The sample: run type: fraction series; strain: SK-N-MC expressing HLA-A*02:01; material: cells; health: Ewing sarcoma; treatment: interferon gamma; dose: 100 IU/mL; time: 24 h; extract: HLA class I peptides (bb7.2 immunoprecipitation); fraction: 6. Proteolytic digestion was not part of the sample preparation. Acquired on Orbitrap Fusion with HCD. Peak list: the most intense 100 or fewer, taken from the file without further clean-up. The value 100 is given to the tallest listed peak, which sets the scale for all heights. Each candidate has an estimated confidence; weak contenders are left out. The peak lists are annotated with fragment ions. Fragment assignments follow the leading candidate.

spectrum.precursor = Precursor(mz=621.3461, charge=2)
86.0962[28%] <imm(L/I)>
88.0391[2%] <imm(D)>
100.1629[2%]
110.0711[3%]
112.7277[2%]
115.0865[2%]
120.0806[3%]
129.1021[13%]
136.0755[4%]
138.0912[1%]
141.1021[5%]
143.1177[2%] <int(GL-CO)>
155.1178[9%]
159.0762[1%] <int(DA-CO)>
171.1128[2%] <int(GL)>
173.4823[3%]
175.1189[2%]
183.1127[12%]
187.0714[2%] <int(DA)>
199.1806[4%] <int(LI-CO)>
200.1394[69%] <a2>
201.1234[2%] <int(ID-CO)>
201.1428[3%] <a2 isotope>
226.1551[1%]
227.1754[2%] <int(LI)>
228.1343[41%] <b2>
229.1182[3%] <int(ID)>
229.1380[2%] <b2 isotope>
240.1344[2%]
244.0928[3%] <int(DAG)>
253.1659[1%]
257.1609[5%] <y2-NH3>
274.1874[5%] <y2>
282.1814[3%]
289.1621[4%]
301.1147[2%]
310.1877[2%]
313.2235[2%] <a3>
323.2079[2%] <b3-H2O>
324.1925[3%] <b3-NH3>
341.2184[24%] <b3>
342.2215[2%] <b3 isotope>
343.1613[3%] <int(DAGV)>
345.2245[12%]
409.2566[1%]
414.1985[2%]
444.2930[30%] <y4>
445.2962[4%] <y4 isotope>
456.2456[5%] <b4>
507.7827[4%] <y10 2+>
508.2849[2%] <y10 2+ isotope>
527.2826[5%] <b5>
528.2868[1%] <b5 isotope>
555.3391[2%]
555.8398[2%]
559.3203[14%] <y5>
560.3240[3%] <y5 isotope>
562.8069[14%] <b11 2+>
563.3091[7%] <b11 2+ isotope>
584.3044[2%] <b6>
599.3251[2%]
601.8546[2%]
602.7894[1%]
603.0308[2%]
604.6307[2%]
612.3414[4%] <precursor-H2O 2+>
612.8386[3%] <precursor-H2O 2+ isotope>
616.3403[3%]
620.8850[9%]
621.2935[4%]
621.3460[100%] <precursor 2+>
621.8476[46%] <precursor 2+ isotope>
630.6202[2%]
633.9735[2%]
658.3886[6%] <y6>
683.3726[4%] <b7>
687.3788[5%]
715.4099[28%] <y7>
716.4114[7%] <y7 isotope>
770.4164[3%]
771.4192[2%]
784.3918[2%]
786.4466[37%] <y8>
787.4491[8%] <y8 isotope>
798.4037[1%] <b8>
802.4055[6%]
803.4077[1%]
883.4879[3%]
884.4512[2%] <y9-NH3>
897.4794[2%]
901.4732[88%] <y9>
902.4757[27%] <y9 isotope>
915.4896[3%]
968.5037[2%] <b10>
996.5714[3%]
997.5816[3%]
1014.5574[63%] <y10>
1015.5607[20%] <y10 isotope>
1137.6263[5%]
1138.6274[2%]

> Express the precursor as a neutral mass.
Multiplying (m/z − 1.00728) by 2 gives a neutral mass of 1240.678 Da.

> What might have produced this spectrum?
NLIDAGVDGLRV - confident